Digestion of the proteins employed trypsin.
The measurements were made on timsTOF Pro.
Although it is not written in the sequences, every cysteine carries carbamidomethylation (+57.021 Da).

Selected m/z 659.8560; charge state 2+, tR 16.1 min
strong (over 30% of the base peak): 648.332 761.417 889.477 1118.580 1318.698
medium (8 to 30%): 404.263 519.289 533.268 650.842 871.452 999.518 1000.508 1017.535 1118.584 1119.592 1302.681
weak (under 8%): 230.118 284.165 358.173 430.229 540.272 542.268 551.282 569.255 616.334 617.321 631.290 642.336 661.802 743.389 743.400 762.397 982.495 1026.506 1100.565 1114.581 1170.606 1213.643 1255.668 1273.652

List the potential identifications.
SLTQQLEDTKR
Reliability: confident, 99%

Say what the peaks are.
404.26 -> y3, 519.29 -> y4, 648.33 -> y5, 761.42 -> y6, 889.48 -> y7, 1017.54 -> y8, 1118.58 -> y9, 616.33 -> y10^2, 430.23 -> b4, 743.40 -> y6-18, 999.52 -> y8-18, 1000.51 -> y8-17, 1100.57 -> y9-18, 551.28 -> y9-17^2, 650.84 -> precursor-18^2, 1318.70 -> precursor, 358.17 -> int(TQQ), 1119.59 -> y9+i

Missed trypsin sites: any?
1 left uncut: after K10.